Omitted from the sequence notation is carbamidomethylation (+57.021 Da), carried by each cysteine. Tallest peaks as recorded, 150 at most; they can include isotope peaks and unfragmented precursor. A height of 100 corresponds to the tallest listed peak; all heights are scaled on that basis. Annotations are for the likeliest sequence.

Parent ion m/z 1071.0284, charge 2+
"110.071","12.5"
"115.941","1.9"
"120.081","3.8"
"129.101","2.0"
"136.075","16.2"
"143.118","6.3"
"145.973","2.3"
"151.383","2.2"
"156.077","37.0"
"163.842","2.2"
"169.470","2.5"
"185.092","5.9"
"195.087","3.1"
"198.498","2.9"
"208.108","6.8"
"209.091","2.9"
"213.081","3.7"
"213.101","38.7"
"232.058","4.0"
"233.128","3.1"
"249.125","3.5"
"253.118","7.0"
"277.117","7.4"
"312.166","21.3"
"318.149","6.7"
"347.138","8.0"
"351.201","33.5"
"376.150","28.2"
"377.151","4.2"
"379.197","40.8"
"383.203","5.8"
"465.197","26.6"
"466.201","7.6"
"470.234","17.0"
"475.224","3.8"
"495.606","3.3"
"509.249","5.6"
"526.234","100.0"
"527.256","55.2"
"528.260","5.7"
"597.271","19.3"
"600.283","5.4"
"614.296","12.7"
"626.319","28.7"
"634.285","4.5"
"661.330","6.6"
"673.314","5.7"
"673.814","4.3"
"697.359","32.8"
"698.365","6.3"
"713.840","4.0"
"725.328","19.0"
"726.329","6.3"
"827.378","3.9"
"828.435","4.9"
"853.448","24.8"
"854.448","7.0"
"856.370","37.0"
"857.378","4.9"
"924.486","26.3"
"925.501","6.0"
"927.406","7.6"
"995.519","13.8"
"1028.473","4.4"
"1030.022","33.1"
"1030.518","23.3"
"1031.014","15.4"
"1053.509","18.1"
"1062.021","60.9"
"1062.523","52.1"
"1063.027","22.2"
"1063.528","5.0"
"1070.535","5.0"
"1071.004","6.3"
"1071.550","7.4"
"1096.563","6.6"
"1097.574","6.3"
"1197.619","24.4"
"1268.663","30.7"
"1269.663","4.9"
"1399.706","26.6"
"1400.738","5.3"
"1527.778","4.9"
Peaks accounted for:
y1: 156.08
y2: 213.10
y3: 312.17
y4: 383.20
y5: 470.23
y6: 527.26
y7: 626.32
y8: 697.36
y10: 853.45
y11: 924.49
y12: 995.52
y13: 1096.56
y14: 1197.62
y15: 1268.66
y16: 1399.71
y17: 1527.78
b6: 614.30
y2-H2O: 195.09
y6-H2O: 509.25
b2-H2O: 208.11
b2-NH3: 209.09
b4-NH3: 379.20
b5-NH3: 526.23
b6-NH3: 597.27
b7-NH3: 725.33
b8-NH3: 856.37
b9-NH3: 927.41
precursor-H2O++: 1062.02
int(GLM(ox)): 318.15
int(M(ox)AQ): 347.14
H immonium: 110.07
y6 isotope: 528.26
y8 isotope: 698.37
b7-NH3 isotope: 726.33
y10 isotope: 854.45
b8-NH3 isotope: 857.38
precursor-H2O++ isotope: 1062.52
precursor-H2O++ 2nd isotope: 1063.03
precursor-H2O++ 3rd isotope: 1063.53
y13 isotope: 1097.57
y15 isotope: 1269.66
Peptide candidates:
#1 QPGLM(ox)AQMATTAAGVAVGSAVGH (near certain, 99%)
Calculated monoisotopic mass: 2140.0405 Da
Precursor error: +0.8 ppm
Backbone bonds with an ion: 16 of 22
Neutral mass: 2140.042 Da
Order not shown by the fragments: Q1-A6, G14-V15

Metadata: Species sampled: Homo sapiens. Fragmentation type: HCD.